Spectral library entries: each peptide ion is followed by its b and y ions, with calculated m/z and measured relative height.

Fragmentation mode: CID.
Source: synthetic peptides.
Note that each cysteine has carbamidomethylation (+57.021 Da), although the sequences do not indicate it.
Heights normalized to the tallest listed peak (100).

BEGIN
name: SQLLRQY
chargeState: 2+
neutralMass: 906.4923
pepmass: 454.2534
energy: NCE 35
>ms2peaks
peak 182.081 / 12 [y1]
peak 216.098 / 57 [b2]
peak 290.166 / 2 [y4 2+]
peak 310.140 / 5 [y2]
peak 329.182 / 30 [b3]
peak 346.708 / 4 [y5 2+]
peak 363.716 / 9 [b6 2+]
peak 410.737 / 15 [y6 2+]
peak 442.266 / 31 [b4]
peak 466.241 / 34 [y3]
peak 579.325 / 73 [y4]
peak 598.367 / 11 [b5]
peak 692.409 / 100 [y5]
peak 726.426 / 20 [b6]
END

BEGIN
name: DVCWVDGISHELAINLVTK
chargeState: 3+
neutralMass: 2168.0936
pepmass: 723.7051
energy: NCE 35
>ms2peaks
peak 215.103 / 1 [b2]
peak 248.160 / 2 [y2]
peak 347.229 / 1 [y3]
peak 375.133 / 14 [b3]
peak 460.313 / 2 [y4]
peak 561.213 / 8 [b4]
peak 569.335 / 16 [y10 2+]
peak 574.356 / 10 [y5]
peak 585.256 / 3 [b10 2+]
peak 612.851 / 14 [y11 2+]
peak 649.777 / 12 [b11 2+]
peak 660.281 / 11 [b5]
peak 669.393 / 2 [y12 2+]
peak 687.440 / 15 [y6]
peak 697.904 / 14 [y13 2+]
peak 706.319 / 43 [b12 2+]
peak 741.838 / 14 [b13 2+]
peak 755.417 / 37 [y14 2+]
peak 758.477 / 22 [y7]
peak 775.308 / 2 [b6]
peak 798.380 / 4 [b14 2+]
peak 804.951 / 47 [y15 2+]
peak 832.329 / 2 [b7]
peak 855.401 / 4 [b15 2+]
peak 871.561 / 4 [y8]
peak 897.991 / 92 [y16 2+]
peak 911.943 / 2 [b16 2+]
peak 945.413 / 4 [b8]
peak 961.477 / 15 [b17 2+]
peak 978.006 / 100 [y17 2+]
peak 1000.604 / 5 [y9]
peak 1012.001 / 3 [b18 2+]
peak 1032.446 / 7 [b9]
peak 1298.547 / 3 [b11]
END

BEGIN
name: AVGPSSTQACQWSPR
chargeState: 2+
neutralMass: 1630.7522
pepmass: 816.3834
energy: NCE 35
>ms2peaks
peak 272.172 / 4 [y2]
peak 359.204 / 5 [y3]
peak 412.219 / 1 [b5]
peak 452.708 / 1 [y7 2+]
peak 516.738 / 1 [y8 2+]
peak 545.283 / 100 [y4]
peak 600.299 / 2 [b7]
peak 610.777 / 3 [y10 2+]
peak 673.342 / 3 [y5]
peak 702.820 / 10 [y12 2+]
peak 728.357 / 4 [b8]
peak 731.331 / 29 [y13 2+]
peak 780.865 / 15 [y14 2+]
peak 799.394 / 45 [b9]
peak 833.372 / 3 [y6]
peak 904.409 / 5 [y7]
peak 959.425 / 2 [b10]
peak 1032.468 / 3 [y8]
peak 1087.484 / 1 [b11]
peak 1133.516 / 3 [y9]
peak 1220.548 / 2 [y10]
peak 1273.563 / 3 [b12]
peak 1360.595 / 2 [b13]
peak 1457.648 / 1 [b14]
peak 1461.654 / 1 [y13]
END

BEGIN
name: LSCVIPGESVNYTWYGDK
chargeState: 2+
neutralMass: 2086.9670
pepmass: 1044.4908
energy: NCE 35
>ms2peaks
peak 361.154 / 1 [b3]
peak 460.222 / 9 [b4]
peak 482.225 / 4 [y4]
peak 573.307 / 17 [b5]
peak 668.304 / 3 [y5]
peak 670.359 / 2 [b6]
peak 758.341 / 2 [y13 2+]
peak 769.352 / 5 [y6]
peak 814.883 / 2 [y14 2+]
peak 856.423 / 6 [b8]
peak 864.417 / 2 [y15 2+]
peak 932.415 / 2 [y7]
peak 943.455 / 2 [b9]
peak 944.433 / 3 [y16 2+]
peak 987.949 / 5 [y17 2+]
peak 1145.526 / 3 [y9]
peak 1156.567 / 1 [b11]
peak 1232.558 / 5 [y10]
peak 1319.630 / 4 [b12]
peak 1361.601 / 3 [y11]
peak 1418.622 / 3 [y12]
peak 1420.678 / 3 [b13]
peak 1515.675 / 100 [y13]
peak 1606.757 / 2 [b14]
peak 1628.759 / 7 [y14]
peak 1727.828 / 2 [y15]
peak 1769.820 / 1 [b15]
END

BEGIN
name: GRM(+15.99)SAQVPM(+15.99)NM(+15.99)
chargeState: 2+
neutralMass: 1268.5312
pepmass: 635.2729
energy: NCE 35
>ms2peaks
peak 280.096 / 2 [y2]
peak 519.234 / 5 [b5]
peak 524.184 / 98 [y4]
peak 552.750 / 3 [b10 2+]
peak 623.253 / 8 [y5]
peak 647.293 / 7 [b6]
peak 746.361 / 100 [b7]
peak 751.311 / 3 [y6]
peak 990.450 / 1 [b9]
peak 1104.492 / 1 [b10]
END